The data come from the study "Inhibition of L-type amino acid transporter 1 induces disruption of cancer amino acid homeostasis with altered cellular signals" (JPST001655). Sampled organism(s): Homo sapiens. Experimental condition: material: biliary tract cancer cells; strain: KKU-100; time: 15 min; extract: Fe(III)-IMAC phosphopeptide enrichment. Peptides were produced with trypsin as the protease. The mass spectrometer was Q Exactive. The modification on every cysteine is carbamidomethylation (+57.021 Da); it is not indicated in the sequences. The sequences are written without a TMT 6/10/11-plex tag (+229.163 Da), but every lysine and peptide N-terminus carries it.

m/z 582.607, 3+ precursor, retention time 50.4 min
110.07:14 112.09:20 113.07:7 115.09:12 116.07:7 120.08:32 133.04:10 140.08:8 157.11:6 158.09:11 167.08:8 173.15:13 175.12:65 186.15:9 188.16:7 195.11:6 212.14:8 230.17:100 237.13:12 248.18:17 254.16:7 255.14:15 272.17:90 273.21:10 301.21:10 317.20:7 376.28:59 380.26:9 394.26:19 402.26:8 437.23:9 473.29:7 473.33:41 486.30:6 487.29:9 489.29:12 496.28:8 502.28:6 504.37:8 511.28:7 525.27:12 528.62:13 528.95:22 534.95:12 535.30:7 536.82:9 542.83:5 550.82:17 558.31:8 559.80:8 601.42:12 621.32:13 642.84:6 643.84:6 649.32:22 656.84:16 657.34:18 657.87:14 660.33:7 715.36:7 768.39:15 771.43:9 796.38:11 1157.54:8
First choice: ATSCFPRPM(ox)T(ph)PR
Certainty: very high, 99%
Mods: oxidation on M9 and phosphorylation on T10
Explained intensity: 47%
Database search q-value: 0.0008
From protein: Nuclear mitotic apparatus protein 1 (NUMA1, Q14980)
Taxon: Homo sapiens
Stretches of unproven order: P6-R7, P8-T10
Explained peaks: 175.12 y1; 272.17 y2; 301.21 b1; 402.26 b2; 489.29 b3; 649.32 b4; 796.38 b5; 525.27 b7(2+); 157.11 y1-H2O; 158.09 y1-NH3; 254.16 y2-H2O; 255.14 y2-NH3; 273.21 a1; 621.32 a4; 768.39 a5; 112.09 immonium R-NH3; 120.08 immonium F; 133.04 immonium C(cam); 230.17 whole tag